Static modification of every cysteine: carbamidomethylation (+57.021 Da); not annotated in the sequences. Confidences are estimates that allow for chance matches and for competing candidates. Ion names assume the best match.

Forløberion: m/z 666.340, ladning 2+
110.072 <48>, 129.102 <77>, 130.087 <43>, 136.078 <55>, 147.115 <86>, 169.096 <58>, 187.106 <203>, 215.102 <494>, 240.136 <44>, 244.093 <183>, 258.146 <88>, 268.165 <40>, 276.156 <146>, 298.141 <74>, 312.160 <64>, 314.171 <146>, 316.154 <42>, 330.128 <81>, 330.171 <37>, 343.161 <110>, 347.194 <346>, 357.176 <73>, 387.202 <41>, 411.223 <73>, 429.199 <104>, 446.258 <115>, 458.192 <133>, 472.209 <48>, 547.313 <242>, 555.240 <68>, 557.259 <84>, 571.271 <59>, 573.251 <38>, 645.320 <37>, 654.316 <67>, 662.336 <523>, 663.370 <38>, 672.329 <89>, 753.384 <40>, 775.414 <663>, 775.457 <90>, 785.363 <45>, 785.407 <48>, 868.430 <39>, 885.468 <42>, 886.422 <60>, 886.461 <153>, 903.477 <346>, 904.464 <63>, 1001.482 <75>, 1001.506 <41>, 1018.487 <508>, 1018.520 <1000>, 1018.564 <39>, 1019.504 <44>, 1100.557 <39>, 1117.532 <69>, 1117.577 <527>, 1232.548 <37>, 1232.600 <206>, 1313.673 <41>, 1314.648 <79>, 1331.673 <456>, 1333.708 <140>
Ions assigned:
y1 +K	147.12
y2 +E	276.16
y3 +A	347.19
y4 +V	446.26
y5 +T	547.31
y6 +D	662.34
y7 +L	775.41
y8 +Q	903.48
y9 +D	1018.52
y10 +V	1117.58
y11 +D	1232.60
b2 +VD	215.10
b3 +V	314.17
b4 +D	429.20
b5 +Q	557.26
b7 +LD	785.36
b8 +T	886.42
y1-H2O	129.10
y1-NH3	130.09
y2-H2O	258.15
y3-NH3	330.17
y6-NH3	645.32
y8-H2O	885.47
y8-NH3	886.46
y9-NH3	1001.48
y10-NH3	1100.56
a2	187.11
p	1331.67
int DQ	244.09
int DVD	330.13
int VDQ	343.16
int DQL	357.18
int DVDQ	458.19
Shortlist:
#1 VDVDQLDTVAEK, probability 99%
Monoisotopic mass: 1330.6616 Da
Cleavages seen: 11 of 11
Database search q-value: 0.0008
Precursor neutral mass: 1330.665 Da

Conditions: Species of origin: Schistosoma haematobium. Conditions of this sample: strain: Egyptian strain. Proteins were digested with trypsin. MS instrument: TripleTOF 5600.